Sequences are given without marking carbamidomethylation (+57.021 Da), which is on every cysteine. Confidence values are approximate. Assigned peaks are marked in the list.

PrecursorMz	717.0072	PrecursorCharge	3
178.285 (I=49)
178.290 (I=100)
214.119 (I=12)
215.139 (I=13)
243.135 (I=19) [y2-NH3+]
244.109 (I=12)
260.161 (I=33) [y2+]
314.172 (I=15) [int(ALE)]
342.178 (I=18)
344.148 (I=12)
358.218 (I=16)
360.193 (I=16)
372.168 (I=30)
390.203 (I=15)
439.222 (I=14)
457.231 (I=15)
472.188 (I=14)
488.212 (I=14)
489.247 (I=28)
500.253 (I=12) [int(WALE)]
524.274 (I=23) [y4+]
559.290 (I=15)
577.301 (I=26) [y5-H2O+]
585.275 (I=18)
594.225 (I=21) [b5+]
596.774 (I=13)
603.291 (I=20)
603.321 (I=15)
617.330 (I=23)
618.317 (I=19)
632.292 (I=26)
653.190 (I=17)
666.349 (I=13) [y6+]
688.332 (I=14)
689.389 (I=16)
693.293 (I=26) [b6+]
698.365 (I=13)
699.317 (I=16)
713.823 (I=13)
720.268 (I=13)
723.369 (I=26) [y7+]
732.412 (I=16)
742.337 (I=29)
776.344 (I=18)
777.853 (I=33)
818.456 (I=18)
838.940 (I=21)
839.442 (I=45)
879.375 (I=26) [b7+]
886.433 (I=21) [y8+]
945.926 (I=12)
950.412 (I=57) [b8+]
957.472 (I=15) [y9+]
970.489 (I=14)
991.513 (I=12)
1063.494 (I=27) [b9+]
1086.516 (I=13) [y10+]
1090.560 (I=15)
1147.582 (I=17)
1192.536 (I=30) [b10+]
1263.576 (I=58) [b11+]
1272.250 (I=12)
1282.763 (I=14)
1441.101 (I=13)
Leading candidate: FGEMEVWALEAYGAAYTLQ
Est. probability: 0.99
Molecular formula: C100H141N21O30S
Monoisotopic mass: 2147.9874 Da
Mass error: +5.8 ppm
Explained intensity: 33%
Bonds covered: 11 of 18
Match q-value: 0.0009
Organism: Escherichia coli
Specificity: one end was not made by the enzyme
Residues whose order the peaks leave open: F1-E5, Y16-T17, L18-Q19

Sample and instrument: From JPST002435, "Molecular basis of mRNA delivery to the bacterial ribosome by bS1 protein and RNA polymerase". Sample source (organism): Escherichia coli. Recorded for this sample: fraction: peptide SEC fraction 8. Digestion of the proteins employed trypsin. Note that the data were acquired on Orbitrap Fusion Lumos with HCD fragmentation.